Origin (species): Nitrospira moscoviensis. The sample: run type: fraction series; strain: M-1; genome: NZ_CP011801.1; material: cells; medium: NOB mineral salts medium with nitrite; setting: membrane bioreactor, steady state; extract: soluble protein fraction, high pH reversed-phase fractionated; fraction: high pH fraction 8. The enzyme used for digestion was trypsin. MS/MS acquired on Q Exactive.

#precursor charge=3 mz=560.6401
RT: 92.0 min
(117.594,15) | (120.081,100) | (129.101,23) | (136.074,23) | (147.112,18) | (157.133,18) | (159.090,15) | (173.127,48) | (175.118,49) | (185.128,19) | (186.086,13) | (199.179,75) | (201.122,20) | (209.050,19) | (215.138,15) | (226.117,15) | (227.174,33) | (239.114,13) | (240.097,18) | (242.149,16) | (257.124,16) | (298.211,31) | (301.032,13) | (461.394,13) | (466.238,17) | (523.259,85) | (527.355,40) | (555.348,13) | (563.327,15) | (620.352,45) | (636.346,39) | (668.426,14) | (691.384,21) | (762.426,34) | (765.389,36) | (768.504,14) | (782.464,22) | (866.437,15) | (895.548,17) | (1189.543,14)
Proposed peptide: LIAIQQFTELGSGFR
Est. probability: 99%
Modifications: none | Molecular formula: C77H122N20O22 | Monoisotopic mass: 1678.9043 Da | Bond coverage: 8 of 14 | Source protein: Transcription-repair-coupling factor (mfd, A0A0K2GJ73) | Position in protein: 933-947 | Organism: Nitrospira moscoviensis | Stretches of unproven order: I4-F7, S12-F14
Identified fragments: 120.081 is immonium F; 157.133 is internal-IA-CO; 175.118 is y1; 185.128 is internal-IA; 199.179 is a2; 227.174 is b2; 242.149 is internal-IQ; 257.124 is internal-QQ; 298.211 is b3; 466.238 is y4; 523.259 is y5; 636.346 is y6; 765.389 is y7; 866.437 is y8